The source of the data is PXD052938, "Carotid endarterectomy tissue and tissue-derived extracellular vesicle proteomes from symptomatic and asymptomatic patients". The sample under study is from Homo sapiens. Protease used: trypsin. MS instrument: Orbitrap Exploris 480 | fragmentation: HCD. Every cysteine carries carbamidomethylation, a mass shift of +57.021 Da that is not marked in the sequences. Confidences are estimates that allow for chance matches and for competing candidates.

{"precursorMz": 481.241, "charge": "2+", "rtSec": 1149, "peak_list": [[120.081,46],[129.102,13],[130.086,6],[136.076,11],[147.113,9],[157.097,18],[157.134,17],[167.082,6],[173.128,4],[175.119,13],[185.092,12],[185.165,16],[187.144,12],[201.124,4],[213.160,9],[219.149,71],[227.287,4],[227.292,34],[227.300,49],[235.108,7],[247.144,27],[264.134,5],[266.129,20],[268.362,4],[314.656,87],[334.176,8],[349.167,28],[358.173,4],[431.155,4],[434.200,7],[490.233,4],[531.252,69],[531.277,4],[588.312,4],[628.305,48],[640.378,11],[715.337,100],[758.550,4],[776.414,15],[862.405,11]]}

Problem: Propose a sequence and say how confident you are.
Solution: VFSPPGSDR
Confidence: 99%

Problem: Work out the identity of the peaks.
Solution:
120.081 → immonium F
157.097 → SP-CO internal
167.082 → SP-H2O internal
175.119 → y1
185.092 → SP internal
219.149 → a2
235.108 → FS internal
247.144 → b2
266.129 → y5++
314.656 → y6++
334.176 → b3
349.167 → y7-H2O++
358.173 → y7++
434.200 → y4
531.252 → y5
628.305 → y6
715.337 → y7
862.405 → y8